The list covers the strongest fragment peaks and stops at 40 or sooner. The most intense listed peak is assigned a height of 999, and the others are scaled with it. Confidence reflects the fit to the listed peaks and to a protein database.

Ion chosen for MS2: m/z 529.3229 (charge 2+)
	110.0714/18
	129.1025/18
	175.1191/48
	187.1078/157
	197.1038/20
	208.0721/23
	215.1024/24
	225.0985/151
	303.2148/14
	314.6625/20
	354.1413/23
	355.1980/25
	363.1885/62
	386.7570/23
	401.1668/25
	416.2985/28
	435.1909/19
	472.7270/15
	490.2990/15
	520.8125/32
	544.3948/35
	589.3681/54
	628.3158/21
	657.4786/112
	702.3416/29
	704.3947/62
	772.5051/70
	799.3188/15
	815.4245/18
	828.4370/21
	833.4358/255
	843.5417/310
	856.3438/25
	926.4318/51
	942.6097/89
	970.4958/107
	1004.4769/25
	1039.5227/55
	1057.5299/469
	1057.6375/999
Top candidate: DVADLKIKR (confidence 99%)
Modifications: none
Formula: C46H84N14O14
Theoretical neutral mass: 1056.6291 Da
Mass error: +2.0 ppm
Intensity explained: 55%
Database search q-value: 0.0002
Source protein: Protein EFR3 homolog A (EFR3A, Q14156)
Taxon: Homo sapiens
Measured neutral mass: 1056.631 Da
Stretches of unproven order: none
Peak identities: 175.1191 -> y1, 187.1078 -> a2, 215.1024 -> b2, 303.2148 -> y2, 386.7570 -> y6^2, 401.1668 -> b4, 416.2985 -> y3, 520.8125 -> prec-17^2, 544.3948 -> y4, 657.4786 -> y5, 772.5051 -> y6, 843.5417 -> y7, 942.6097 -> y8, 1057.6375 -> prec
Likely interfering peptide: SHEDSRTLL, charge 2, m/z 529.27; its peaks: 225.0985 -> b2, 354.1413 -> b3, 589.3681 -> y5, 704.3947 -> y6, 833.4358 -> y7, 926.4318 -> b8, 970.4958 -> y8

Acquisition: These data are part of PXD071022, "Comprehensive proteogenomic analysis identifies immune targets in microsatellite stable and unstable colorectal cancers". Taxonomy: Homo sapiens. The sample: material: primary tumor tissue (colon); clinical group: colorectal adenocarcinoma; extract: HLA class I peptides (W6/32 immunoprecipitation). No protease step here; the peptides were measured undigested. Spectrometer: Orbitrap Ascend.